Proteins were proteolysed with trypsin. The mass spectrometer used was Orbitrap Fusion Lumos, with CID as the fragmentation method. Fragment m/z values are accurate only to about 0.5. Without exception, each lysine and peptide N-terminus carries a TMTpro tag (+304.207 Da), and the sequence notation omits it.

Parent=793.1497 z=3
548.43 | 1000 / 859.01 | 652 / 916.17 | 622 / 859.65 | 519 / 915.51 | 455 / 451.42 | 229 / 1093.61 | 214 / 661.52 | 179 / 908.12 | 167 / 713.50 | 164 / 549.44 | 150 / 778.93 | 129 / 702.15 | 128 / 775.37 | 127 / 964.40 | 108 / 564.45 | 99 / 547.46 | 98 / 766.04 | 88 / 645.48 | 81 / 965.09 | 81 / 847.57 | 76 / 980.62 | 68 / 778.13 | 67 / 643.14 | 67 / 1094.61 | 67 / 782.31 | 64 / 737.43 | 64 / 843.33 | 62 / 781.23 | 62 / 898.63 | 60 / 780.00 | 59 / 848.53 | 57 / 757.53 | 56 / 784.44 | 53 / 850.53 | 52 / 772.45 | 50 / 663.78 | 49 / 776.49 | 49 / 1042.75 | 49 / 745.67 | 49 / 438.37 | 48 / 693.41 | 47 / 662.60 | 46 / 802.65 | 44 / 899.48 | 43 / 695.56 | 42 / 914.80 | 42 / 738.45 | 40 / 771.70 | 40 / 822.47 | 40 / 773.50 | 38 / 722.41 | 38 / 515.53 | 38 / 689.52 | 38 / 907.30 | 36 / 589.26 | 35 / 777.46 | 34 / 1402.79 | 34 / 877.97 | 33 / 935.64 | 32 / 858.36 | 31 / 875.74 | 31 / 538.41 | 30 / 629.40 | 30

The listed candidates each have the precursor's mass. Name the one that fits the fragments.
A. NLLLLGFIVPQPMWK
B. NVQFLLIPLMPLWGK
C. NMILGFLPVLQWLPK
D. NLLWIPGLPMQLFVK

C

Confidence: 99%
Peaks accounted for: 451.42 y1; 538.41 b7-H2O++; 547.46 b7++; 548.43 y2; 549.44 y2 M+1; 643.14 y8++; 645.48 b9++ or b3-H2O; 661.52 y3; 662.60 y3 M+1; 702.15 b10++; 766.04 b11++; 847.57 y4; 859.01 b12++; 914.80 y13++; 915.51 b13++; 964.40 b14++; 980.62 b6; 1093.61 b7; 1094.61 b7 M+1